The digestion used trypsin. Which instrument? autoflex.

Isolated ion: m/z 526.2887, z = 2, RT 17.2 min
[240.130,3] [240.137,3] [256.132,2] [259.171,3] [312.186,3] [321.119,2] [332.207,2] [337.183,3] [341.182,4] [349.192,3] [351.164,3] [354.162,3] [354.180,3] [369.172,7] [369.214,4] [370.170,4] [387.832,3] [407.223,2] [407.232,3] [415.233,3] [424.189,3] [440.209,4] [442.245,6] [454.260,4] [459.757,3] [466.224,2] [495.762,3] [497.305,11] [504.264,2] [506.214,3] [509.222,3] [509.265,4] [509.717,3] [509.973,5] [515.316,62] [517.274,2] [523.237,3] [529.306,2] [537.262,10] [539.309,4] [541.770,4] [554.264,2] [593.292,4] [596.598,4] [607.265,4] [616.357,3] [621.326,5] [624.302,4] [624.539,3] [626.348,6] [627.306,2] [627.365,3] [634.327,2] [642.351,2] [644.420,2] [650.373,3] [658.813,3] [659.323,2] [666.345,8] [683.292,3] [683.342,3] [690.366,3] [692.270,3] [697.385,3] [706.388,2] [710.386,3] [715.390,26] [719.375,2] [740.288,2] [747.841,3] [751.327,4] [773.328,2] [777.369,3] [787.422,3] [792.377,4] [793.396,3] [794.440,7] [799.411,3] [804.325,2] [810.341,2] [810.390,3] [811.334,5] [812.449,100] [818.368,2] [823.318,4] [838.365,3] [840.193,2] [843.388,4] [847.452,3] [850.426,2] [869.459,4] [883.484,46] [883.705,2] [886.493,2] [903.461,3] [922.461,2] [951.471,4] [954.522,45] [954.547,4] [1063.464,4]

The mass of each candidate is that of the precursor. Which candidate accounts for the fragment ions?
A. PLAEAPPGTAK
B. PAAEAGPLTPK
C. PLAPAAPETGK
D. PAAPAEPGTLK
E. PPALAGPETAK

(D)
The matched b and y ions number 1 for A, 7 for B, 2 for C, 11 for D and 2 for E.

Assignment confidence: almost certain, 99%
Annotation:
515.316	y5
715.390	y7 +AE
812.449	y8 +P
883.484	y9 +A
442.245	y9^2
954.522	y10 +A
240.137	b3 +PAA
337.183	b4 +P
537.262	b6 +AE
634.327	b7 +P
792.377	b9 +GT
497.305	y5-18
626.348	y6-18
697.385	y7-18
349.192	y7-18^2
794.440	y8-18
509.265	a6
369.172	internal-APAE
369.214	internal-PGTL